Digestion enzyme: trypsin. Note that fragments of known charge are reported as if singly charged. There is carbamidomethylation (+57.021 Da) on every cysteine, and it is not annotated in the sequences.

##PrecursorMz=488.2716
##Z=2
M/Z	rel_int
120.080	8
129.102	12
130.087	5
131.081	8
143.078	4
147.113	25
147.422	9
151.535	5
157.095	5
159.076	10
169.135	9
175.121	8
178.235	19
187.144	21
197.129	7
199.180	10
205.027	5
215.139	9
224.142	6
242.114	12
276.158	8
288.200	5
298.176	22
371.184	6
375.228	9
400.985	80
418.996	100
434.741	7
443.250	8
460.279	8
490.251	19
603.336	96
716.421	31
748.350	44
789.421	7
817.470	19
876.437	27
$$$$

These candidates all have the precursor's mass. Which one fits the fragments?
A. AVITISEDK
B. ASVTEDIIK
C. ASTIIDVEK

Answer C: ASTIIDVEK. Matches among the b and y ions: 1 for A, 3 for B and 8 for C.

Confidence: 0.99
Ion assignments: y1-H2O+ = 129.102 | y1-NH3+ = 130.087 | a2+ = 131.081 | y1+ = 147.113 | b2+ = 159.076 | b3-H2O+ = 242.114 | y2+ = 276.158 | y3+ = 375.228 | int(TIID) = 443.250 | y4+ = 490.251 | y5+ = 603.336 | y6+ = 716.421 | y7+ = 817.470